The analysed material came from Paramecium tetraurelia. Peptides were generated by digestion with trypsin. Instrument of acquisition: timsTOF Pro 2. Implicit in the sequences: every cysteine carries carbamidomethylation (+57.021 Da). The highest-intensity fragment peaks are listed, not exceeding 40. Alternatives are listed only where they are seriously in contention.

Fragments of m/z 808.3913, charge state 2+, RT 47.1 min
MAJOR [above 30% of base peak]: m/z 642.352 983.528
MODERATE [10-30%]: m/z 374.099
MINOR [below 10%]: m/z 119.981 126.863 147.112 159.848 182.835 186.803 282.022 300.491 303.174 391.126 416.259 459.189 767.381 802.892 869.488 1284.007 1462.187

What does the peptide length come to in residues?
The peptide has 13 residues.

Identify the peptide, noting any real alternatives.
QDM[+15.9949]LENNIPEIQR
ID confidence: near certain, 99%
Other candidates: none

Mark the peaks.
* 303.174 = y2
* 374.099 = b3-NH3
* 391.126 = b3
* 416.259 = y3
* 642.352 = y5
* 869.488 = y7
* 983.528 = y8

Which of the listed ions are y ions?
y2, y3, y5, y7 and y8.

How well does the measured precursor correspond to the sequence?
The deviation from the calculated m/z of 808.3909 is +0.5 ppm.

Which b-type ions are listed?
b3.

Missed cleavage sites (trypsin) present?
Missed sites: 0.